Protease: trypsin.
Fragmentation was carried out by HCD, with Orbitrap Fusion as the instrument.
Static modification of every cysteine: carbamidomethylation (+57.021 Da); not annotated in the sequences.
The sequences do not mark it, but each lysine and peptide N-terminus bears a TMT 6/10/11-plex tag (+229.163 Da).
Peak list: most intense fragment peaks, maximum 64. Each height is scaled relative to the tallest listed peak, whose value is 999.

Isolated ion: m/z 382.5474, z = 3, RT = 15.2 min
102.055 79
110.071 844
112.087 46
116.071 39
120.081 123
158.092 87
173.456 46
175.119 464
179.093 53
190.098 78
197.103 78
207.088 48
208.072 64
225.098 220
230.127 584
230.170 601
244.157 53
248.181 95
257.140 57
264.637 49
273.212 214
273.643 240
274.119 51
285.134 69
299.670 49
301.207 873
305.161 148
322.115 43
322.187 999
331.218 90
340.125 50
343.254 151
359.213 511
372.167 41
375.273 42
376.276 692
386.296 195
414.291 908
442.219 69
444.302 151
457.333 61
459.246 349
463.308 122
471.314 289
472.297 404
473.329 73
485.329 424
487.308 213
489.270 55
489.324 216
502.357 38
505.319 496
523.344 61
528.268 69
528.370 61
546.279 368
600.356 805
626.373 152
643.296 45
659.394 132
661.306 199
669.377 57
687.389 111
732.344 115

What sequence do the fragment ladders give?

The precursor is at m/z 382.5474, its charge is 3+, and its neutral mass is 1144.620 Da.

y series, C-terminal end first, starting from the mass of water plus a proton (19.018):
y1 175.119: +156.101 = R
y2 322.187: +147.068 = F
y3 459.246: +137.059 = H
y4 546.279: +87.033 = S
y5 661.306: +115.027 = D
y6 732.344: +71.038 = A
Gap between the last y ion and the whole peptide (MH+): 413.28 = perhaps A + L/I, after taking off the terminal +229.16 (order unknown)

b-ion series, N-terminus onward, starting at 1.007 (a proton):
b1 301.207: +300.200 = A with the terminal +229.16
b2 414.291: +113.084 = L/I
b3 485.329: +71.038 = A
b4 600.356: +115.027 = D
b5 687.389: +87.033 = S
Remaining mass between the last b ion and MH+ - H2O: 440.23 = an unresolved gap

ALADSHFR matches; calculated mass 1144.619 Da. Caveat: nothing in these steps tells L from I.

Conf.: 99%
Labelled peaks: 175.12 [y1] | 322.19 [y2] | 459.25 [y3] | 230.13 [y3++] | 546.28 [y4] | 273.64 [y4++] | 661.31 [y5] | 732.34 [y6] | 301.21 [b1] | 414.29 [b2] | 485.33 [b3] | 600.36 [b4] | 687.39 [b5] | 158.09 [y1-NH3] | 305.16 [y2-NH3] | 442.22 [y3-NH3] | 528.27 [y4-H2O] | 264.64 [y4-H2O++] | 643.30 [y5-H2O] | 669.38 [b5-H2O] | 273.21 [a1] | 386.30 [a2] | 457.33 [a3] | 659.39 [a5] | 197.10 [internal SH-CO] | 207.09 [internal SH-H2O] | 225.10 [internal SH] | 257.14 [internal HF-CO] | 285.13 [internal HF] | 322.12 [internal DSH-H2O] | 340.13 [internal DSH] | 372.17 [internal SHF] | 110.07 [imm H] | 112.09 [imm R-NH3] | 120.08 [imm F] | 230.17 [tag ion]